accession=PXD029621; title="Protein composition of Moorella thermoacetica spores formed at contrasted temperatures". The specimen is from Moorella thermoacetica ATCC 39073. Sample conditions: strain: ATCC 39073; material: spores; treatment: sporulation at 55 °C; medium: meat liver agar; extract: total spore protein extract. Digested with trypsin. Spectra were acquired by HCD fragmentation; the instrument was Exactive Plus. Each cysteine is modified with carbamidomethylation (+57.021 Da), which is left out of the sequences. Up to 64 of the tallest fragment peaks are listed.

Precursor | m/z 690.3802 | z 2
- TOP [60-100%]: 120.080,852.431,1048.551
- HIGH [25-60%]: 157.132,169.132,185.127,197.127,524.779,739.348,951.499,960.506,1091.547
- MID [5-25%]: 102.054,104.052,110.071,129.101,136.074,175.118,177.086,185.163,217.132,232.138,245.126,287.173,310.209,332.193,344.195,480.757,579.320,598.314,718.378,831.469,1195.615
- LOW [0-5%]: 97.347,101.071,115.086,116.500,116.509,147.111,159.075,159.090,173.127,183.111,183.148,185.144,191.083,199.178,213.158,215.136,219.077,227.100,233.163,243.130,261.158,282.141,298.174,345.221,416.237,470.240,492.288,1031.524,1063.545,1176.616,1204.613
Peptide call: AIFPVICSFLGR
Estimated probability: 99%
Next best: none in contention
Elemental formula: C65H102N16O15S | Precursor mass error: +2.0 ppm | Share of listed intensity explained: 78% | Bonds covered: 10 of 11 | Species: Moorella thermoacetica | Stretches of unproven order: A1-I2
Fragment assignments: 120.080: imm. F, 157.132: a2, 169.132: PV-CO internal, 175.118: y1, 185.127: b2, 185.163: VI-CO internal, 197.127: PV internal, 213.158: VI internal, 217.132: FP-CO internal, 232.138: y2, 233.163: IF-CO internal, 245.126: FP internal, 261.158: IF internal, 310.209: PVI internal, 332.193: b3, 344.195: FPV internal, 345.221: y3, 470.240: PVIC internal, 492.288: y4, 524.779: y9++, 579.320: y5, 598.314: y10++, 739.348: y6, 852.431: y7, 951.499: y8, 1031.524: y9-NH3, 1048.551: y9, 1195.615: y10